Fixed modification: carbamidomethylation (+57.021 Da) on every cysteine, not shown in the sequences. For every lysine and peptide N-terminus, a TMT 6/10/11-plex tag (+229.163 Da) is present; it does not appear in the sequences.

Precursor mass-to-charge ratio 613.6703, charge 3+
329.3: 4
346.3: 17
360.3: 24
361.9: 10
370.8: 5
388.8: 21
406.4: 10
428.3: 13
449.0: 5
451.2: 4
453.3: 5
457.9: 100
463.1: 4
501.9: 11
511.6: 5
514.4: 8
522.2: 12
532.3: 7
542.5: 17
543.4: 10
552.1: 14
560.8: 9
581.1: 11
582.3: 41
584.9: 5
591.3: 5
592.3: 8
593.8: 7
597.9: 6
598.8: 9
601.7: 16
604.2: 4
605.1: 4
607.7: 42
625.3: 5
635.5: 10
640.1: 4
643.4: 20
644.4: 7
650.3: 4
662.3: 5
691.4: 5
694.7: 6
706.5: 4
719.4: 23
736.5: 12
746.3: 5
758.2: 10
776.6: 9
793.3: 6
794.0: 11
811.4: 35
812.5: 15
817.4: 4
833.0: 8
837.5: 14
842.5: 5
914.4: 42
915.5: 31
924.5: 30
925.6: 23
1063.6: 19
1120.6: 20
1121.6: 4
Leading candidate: VVPGHGPETTIAFER
Estimated probability: 0.99
Mods: only the fixed ones | Precursor mass error: +0.1 ppm | Share of listed intensity explained: 35% | Backbone bonds with an ion: 11 of 14 | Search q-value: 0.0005 | Protein match: MBL fold metallo-hydrolase (PAPYR_2316, A0ABQ8UWY1) | Residues: 244-258
Ions assigned: {"b1": 329.3, "b5++": 360.3, "b6++": 388.8, "b2": 428.3, "y3": 451.2, "b8++": 501.9, "y4": 522.2, "y9++": 532.3, "y10++": 560.8, "b4": 582.3, "precursor-H2O+++": 607.7, "y5": 635.5, "y13++": 706.5, "b5": 719.4, "y6": 736.5, "b14++": 833.0, "y7": 837.5, "y9": 1063.6, "y10": 1120.6, "y10 isotope": 1121.6}

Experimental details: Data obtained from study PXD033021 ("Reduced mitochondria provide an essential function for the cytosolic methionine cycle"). The analysed material came from Paratrimastix pyriformis. Experimental condition: material: cells; tmt channels: differential centrifugation subcellular fractions (LOPIT). For digestion, trypsin was used. The instrument was Orbitrap Fusion, and the fragmentation method was CID. Low-resolution MS/MS; allow 0.5 m/z on fragment masses.